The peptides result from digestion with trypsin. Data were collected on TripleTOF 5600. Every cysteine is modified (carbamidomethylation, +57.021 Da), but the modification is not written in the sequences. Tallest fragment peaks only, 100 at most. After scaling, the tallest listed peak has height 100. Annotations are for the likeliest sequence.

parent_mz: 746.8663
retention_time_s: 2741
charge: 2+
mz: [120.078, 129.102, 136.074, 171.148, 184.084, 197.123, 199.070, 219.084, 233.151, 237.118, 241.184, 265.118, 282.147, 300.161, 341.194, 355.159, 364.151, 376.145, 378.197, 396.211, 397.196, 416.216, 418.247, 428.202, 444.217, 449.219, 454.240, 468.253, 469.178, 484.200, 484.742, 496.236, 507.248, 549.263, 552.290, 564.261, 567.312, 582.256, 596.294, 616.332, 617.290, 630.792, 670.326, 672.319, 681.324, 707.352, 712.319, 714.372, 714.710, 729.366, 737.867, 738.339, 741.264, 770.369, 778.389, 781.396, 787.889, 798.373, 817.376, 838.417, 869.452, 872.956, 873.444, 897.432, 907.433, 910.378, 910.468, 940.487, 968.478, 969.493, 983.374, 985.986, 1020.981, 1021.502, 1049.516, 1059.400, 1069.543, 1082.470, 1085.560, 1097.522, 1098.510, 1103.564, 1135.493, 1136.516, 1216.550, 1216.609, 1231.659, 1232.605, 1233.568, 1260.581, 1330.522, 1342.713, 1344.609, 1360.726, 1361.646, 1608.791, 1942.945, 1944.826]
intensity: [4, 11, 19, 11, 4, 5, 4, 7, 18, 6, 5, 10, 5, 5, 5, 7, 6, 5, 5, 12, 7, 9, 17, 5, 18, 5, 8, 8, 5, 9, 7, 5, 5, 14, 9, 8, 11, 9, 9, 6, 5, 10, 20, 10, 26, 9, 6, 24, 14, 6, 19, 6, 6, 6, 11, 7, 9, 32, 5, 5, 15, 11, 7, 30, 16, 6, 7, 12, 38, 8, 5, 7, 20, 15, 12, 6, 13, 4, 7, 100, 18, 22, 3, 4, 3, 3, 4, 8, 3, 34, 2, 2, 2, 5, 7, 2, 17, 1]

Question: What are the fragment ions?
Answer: 136.074 (immonium Y), 233.151 (y2), 265.118 (internal YT), 355.159 (internal PEQ), 364.151 (internal AEY), 378.197 (y3-H2O), 396.211 (y3), 444.217 (b4), 449.219 (b8²⁺), 484.742 (b9²⁺), 507.248 (y4-H2O), 549.263 (b10²⁺), 596.294 (y5), 630.792 (b11²⁺), 670.326 (b6), 672.319 (b12-H2O²⁺), 681.324 (b12²⁺), 737.867 (precursor-H2O²⁺), 798.373 (b7), 869.452 (a8), 897.432 (b8), 940.487 (a9), 968.478 (b9), 1049.516 (y9), 1097.522 (b10), 1260.581 (b11), 1344.609 (b12-NH3), 1361.646 (b12)

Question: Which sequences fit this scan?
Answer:
1. DRATPEQVAEYTL: firm, 99%